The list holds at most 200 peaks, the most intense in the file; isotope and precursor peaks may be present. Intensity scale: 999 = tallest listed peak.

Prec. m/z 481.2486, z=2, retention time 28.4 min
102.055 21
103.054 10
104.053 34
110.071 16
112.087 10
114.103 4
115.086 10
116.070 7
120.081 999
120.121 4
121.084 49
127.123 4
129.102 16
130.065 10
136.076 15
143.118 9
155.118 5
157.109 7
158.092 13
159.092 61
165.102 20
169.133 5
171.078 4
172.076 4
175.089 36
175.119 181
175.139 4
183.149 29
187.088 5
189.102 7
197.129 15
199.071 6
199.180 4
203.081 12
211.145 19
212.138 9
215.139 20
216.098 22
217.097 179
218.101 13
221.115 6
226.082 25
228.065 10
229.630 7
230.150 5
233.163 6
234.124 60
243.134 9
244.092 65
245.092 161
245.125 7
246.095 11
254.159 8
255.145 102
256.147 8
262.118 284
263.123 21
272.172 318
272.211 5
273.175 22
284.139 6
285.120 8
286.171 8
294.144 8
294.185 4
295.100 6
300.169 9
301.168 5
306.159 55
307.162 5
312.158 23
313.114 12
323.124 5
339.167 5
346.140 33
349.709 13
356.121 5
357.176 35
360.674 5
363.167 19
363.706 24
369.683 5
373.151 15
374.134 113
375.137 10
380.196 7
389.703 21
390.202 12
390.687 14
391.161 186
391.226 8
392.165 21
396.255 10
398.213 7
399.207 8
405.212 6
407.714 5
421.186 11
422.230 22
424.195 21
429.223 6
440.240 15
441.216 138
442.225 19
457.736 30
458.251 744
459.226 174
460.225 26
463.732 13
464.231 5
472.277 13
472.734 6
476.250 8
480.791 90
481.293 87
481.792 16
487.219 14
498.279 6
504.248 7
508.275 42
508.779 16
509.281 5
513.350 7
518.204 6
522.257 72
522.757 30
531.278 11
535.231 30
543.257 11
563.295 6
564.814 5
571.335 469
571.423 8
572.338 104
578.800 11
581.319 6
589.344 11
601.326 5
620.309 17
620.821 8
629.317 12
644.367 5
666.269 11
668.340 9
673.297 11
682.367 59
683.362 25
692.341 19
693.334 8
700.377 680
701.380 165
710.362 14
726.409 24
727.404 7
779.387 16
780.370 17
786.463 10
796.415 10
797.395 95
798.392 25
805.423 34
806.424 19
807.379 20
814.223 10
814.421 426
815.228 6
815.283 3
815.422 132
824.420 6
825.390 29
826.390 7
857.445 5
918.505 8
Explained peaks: 175.119 (y1) | 272.172 (y2) | 458.251 (y3) | 571.335 (y4) | 286.171 (y4++) | 700.377 (y5) | 814.421 (y6) | 407.714 (y6++) | 262.118 (b2) | 391.161 (b3) | 504.248 (b4) | 157.109 (y1-H2O) | 158.092 (y1-NH3) | 254.159 (y2-H2O) | 255.145 (y2-NH3) | 440.240 (y3-H2O) | 682.367 (y5-H2O) | 796.415 (y6-H2O) | 797.395 (y6-NH3) | 245.092 (b2-NH3) | 373.151 (b3-H2O) | 374.134 (b3-NH3) | 487.219 (b4-NH3) | 673.297 (b5-NH3) | 234.124 (a2) | 363.167 (a3) | 476.250 (a4) | 472.734 (p-NH3++) | 215.139 (internal-EI-CO) | 216.098 (internal-NE-CO) | 226.082 (internal-NE-H2O) | 243.134 (internal-EI) | 244.092 (internal-NE) | 284.139 (internal-WP) | 300.169 (internal-IW) | 339.167 (internal-NEI-H2O) | 357.176 (internal-NEI) | 543.257 (internal-NEIW) | 102.055 (E immonium) | 112.087 (R-NH3 immonium) | 120.081 (F immonium) | 159.092 (W immonium) | 121.084 (F immonium isotope) | 246.095 (b2-NH3 isotope) | 256.147 (y2-NH3 isotope) | 263.123 (b2 isotope) | 273.175 (y2 isotope) | 375.137 (b3-NH3 isotope) | 392.165 (b3 isotope) | 572.338 (y4 isotope) | 701.380 (y5 isotope) | 798.392 (y6-NH3 isotope) | 815.422 (y6 isotope)
Candidate sequences:
  FNEIWPR, probability 99%
PTMs: none
Chemical formula: C46H64N12O11
Matched intensity: 73%
Protein match: DNA-directed RNA polymerase subunit beta' (rpoC, B2UQY1)
Position in protein: 592-598
Protein's organism: Akkermansia muciniphila
Order not shown by the fragments: none

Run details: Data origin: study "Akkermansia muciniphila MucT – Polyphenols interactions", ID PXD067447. Species: Akkermansia muciniphila ATCC BAA-835. Recorded for this sample: strain: MucT (ATCC BAA-835); material: cells; medium: basal medium; treatment: vehicle control; time: 12 h. The digest was prepared with trypsin. Run on Orbitrap Exploris 480, fragmented with HCD.